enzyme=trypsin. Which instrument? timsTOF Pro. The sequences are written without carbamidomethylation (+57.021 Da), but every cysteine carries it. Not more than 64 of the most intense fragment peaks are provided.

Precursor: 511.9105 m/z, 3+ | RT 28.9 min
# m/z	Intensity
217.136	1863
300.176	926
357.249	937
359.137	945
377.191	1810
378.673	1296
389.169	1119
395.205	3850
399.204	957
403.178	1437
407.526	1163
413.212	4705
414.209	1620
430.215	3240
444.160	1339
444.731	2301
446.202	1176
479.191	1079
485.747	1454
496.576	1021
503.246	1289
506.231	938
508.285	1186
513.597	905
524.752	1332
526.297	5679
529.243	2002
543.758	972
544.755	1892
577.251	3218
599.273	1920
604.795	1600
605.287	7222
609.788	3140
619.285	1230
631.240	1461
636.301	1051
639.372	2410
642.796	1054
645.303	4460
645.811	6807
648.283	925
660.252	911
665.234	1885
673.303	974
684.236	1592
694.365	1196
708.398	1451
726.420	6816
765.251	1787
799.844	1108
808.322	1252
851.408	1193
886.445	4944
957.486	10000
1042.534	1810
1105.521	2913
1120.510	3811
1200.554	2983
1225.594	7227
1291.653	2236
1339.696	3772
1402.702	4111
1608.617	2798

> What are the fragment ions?
217.136 → a_2
395.205 → y_3-H2O
413.212 → y_3
430.215 → b_4
506.231 → precursor-NH3(3+)
508.285 → y_4-H2O
526.297 → y_4
543.758 → y_9-H2O(2+)
577.251 → b_5
609.788 → y_10(2+)
636.301 → y_11-H2O(2+)
639.372 → y_5
645.303 → y_11(2+)
648.283 → b_6
708.398 → y_6-H2O
726.420 → y_6
808.322 → b_7
886.445 → y_7
957.486 → y_8
1200.554 → y_10-H2O
1402.702 → y_12

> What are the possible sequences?
MLANM[Oxidation]ACSLIEHK
Conf.: 99%

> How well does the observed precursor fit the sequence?
The expected m/z is 511.9123, making the error -3.4 ppm.

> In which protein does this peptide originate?
Large ribosomal subunit protein bL17 (rplQ, A5FN14), residues 20 to 32.